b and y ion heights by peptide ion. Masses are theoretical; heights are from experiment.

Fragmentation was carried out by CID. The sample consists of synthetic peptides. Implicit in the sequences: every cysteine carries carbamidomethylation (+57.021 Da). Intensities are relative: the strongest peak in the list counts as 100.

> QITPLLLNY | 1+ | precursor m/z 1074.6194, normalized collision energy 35
409.208|5% y3;
522.292|4% y4;
553.334|6% b5;
635.376|2% y5;
666.419|21% b6;
732.429|100% y6;
779.503|34% b7;
833.477|34% y7;
893.545|24% b8

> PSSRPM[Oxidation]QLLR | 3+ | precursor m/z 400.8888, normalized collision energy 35
175.119|4% y1;
185.092|5% b2;
288.203|1% y2;
387.221|4% y6^2;
428.225|1% b4;
457.232|3% b8^2;
465.271|2% y7^2;
508.787|42% y8^2;
513.774|3% b9^2;
525.278|3% b5;
529.346|1% y4;
552.303|100% y9^2

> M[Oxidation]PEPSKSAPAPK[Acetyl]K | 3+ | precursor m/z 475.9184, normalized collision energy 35
159.113|1% y2^2;
245.095|8% b2;
291.684|65% y5^2;
317.218|2% y2;
327.203|3% y6^2;
343.663|3% b6^2;
370.719|2% y7^2;
374.138|12% b3;
387.179|2% b7^2;
414.271|37% y3;
422.697|49% b8^2;
434.766|2% y8^2;
471.191|3% b4;
485.308|5% y4;
506.742|5% b10^2;
526.809|41% y10^2;
558.223|5% b5;
582.361|100% y5;
591.330|11% y11^2;
640.321|19% b12^2;
653.398|4% y6;
686.318|7% b6;
740.430|4% y7;
773.350|1% b7;
844.387|12% b8

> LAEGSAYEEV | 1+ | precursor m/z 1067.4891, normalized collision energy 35
371.193|4% b4;
376.171|1% y3;
458.225|2% b5;
529.262|12% b6;
539.235|6% y4;
610.272|4% y5;
692.325|30% b7;
697.304|3% y6;
754.325|12% y7;
821.368|56% b8;
883.368|34% y8;
950.410|100% b9;
954.405|2% y9

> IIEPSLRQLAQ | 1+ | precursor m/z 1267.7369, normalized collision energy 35
615.357|1% y5;
728.441|3% y6;
809.488|10% b7;
912.526|100% y8;
937.547|3% b8;
1041.569|2% y9;
1050.631|4% b9;
1121.668|28% b10;
1154.653|1% y10

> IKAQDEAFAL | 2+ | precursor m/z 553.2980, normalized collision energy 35
203.139|17% y2;
242.186|6% b2;
313.223|4% b3;
350.207|10% y3;
421.245|6% y4;
441.282|12% b4;
452.232|7% b8^2;
487.751|100% b9^2;
496.756|16% y9^2;
665.314|7% y6;
685.352|9% b6;
756.389|21% b7;
793.373|3% y7;
864.410|18% y8;
903.457|47% b8;
974.494|41% b9;
992.505|2% y9

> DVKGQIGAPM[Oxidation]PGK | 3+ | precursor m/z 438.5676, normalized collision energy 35
215.103|5% b2;
273.141|40% y5^2;
301.187|11% y3;
308.660|4% y6^2;
321.184|6% b6^2;
337.171|8% y7^2;
343.198|4% b3;
349.695|23% b7^2;
385.214|81% b8^2;
393.713|4% y8^2;
400.219|2% b4;
448.222|2% y4;
507.258|15% b10^2;
528.278|15% b5;
545.275|100% y5;
550.300|13% y11^2;
555.784|2% b11^2;
584.295|3% b12^2;
616.312|10% y6;
641.362|10% b6;
673.334|19% y7;
698.383|9% b7;
769.420|10% b8

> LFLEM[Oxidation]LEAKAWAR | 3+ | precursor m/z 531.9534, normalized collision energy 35
261.160|10% b2;
351.706|2% y6^2;
374.244|1% b3;
503.286|2% b4;
546.294|3% b9^2;
610.808|8% y10^2;
667.350|100% y11^2;
740.884|12% y12^2

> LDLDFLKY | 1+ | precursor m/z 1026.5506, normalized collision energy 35
310.176|10% y2;
342.202|6% b3;
423.260|11% y3;
457.229|18% b4;
570.329|32% y4;
604.298|99% b5;
685.356|7% y5;
717.382|96% b6;
798.440|100% y6;
845.477|21% b7;
913.467|4% y7

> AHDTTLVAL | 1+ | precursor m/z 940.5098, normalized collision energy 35
425.178|1% b4;
526.226|3% b5;
639.310|29% b6;
738.378|100% b7;
809.415|79% b8